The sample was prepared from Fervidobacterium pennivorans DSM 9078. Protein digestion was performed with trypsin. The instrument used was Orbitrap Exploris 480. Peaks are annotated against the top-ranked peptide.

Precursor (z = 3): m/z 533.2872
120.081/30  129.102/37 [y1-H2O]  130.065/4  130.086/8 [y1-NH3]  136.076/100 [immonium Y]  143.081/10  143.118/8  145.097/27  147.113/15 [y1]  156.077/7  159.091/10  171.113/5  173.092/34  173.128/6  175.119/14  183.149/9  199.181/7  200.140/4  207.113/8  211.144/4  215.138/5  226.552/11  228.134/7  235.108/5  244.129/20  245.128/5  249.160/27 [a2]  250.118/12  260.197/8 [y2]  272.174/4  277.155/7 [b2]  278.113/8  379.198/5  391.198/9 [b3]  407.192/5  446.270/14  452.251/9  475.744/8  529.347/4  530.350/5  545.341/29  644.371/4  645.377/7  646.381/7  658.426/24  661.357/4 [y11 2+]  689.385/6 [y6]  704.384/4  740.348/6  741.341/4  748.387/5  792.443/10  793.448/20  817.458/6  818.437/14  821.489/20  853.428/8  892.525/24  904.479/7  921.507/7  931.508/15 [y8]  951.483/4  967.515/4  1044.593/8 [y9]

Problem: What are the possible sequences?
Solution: YLNYLLEKDGELK (99%)
Likely interfering peptide: TAAYIVAISR [z=2] - 173.09 b2; 175.12 y1; 244.13 b3; 407.19 b4; 446.27 y4; 545.34 y5; 658.43 y6; 821.49 y7; 892.53 y8